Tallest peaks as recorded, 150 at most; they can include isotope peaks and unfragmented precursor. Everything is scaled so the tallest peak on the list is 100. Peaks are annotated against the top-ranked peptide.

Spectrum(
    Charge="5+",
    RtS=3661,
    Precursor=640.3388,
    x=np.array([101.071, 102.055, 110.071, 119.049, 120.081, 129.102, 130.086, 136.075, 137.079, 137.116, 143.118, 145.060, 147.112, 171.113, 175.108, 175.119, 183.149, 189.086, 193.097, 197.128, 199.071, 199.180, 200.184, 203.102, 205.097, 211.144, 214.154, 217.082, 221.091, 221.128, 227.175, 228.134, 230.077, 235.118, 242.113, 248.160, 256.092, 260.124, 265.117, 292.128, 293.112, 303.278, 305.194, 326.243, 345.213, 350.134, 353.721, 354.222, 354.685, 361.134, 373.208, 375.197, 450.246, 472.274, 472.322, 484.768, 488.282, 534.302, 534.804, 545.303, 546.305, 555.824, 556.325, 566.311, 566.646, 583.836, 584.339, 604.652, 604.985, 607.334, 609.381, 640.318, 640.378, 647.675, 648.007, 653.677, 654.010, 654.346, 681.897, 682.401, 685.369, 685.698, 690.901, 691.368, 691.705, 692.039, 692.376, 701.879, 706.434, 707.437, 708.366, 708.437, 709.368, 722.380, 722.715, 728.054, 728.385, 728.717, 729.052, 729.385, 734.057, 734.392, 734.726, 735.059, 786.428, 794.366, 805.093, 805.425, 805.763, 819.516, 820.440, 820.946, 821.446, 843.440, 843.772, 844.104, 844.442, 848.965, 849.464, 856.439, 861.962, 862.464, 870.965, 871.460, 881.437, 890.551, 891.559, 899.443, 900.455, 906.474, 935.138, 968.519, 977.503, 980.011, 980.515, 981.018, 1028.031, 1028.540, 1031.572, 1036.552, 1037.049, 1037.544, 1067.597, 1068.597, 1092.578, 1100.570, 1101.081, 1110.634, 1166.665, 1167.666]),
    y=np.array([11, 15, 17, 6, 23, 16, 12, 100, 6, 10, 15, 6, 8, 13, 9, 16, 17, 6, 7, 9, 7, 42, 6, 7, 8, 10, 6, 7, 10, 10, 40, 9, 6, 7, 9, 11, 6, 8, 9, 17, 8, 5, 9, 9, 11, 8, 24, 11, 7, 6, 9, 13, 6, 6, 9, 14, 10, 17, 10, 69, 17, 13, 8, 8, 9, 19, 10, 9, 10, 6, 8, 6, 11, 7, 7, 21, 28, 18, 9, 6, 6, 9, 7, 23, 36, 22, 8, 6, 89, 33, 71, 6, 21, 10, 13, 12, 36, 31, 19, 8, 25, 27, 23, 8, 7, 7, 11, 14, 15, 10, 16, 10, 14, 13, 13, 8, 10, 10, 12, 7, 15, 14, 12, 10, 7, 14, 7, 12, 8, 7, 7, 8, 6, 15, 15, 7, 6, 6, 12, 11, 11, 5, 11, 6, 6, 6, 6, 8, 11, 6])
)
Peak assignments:
- 147.112: y1 +K
- 248.160: y2 +T
- 848.965: y15 2+
- 566.311: y15 3+
- 906.474: y16 2+ +D
- 604.652: y16 3+
- 980.011: y17 2+ +F
- 653.677: y17 3+
- 1036.552: y18 2+ +L
- 691.368: y18 3+
- 734.057: y19 3+ +Q
- 805.093: y22 3+ +GGV
- 843.440: y23 3+ +D
- 227.175: b2 +LL
- 326.243: b3 +V
- 899.443: b10
- 129.102: y1-H2O
- 130.086: y1-NH3
- 1028.031: y18-NH3 2+
- 881.437: b10-H2O
- 199.180: a2
- 228.134: int VAG
- 230.077: int DGG
- 488.282: int VQLF
- 101.071: immonium Q
- 102.055: immonium E
- 110.071: immonium H
- 120.081: immonium F
- 200.184: a2 iso1
- 566.646: y15 3+ iso1
- 604.985: y16 3+ iso1
- 654.010: y17 3+ iso1
- 654.346: y17 3+ iso2
- 691.705: y18 3+ iso1
- 692.039: y18 3+ iso2
- 692.376: y18 3+ iso3
- 734.392: y19 3+ iso1
- 734.726: y19 3+ iso2
- 735.059: y19 3+ iso3
- 805.425: y22 3+ iso1
- 805.763: y22 3+ iso2
- 843.772: y23 3+ iso1
- 844.104: y23 3+ iso2
- 844.442: y23 3+ iso3
- 849.464: y15 2+ iso1
- 980.515: y17 2+ iso1
- 981.018: y17 2+ iso2
- 1028.540: y18-NH3 2+ iso1
- 1037.049: y18 2+ iso1
- 1037.544: y18 2+ iso2
Top candidate: LLVAGSEDGGVQLFDISGRAPLRQFEGHTK (0.90)
Chemical formula: C141H225N41O44
Matched intensity: 35%
Backbone bonds with an ion: 12 of 29
Source protein: U3 small nucleolar RNA-associated protein 15 homolog (UTP15, Q8TED0)
Observed mass: 3196.658 Da

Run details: The sample under study is from Homo sapiens. Sample conditions: strain: HEK293; material: cells; extract: total proteome; method: SILAC labelling; fraction: 03. Proteins were cut into peptides with trypsin. How were the ions fragmented? By HCD.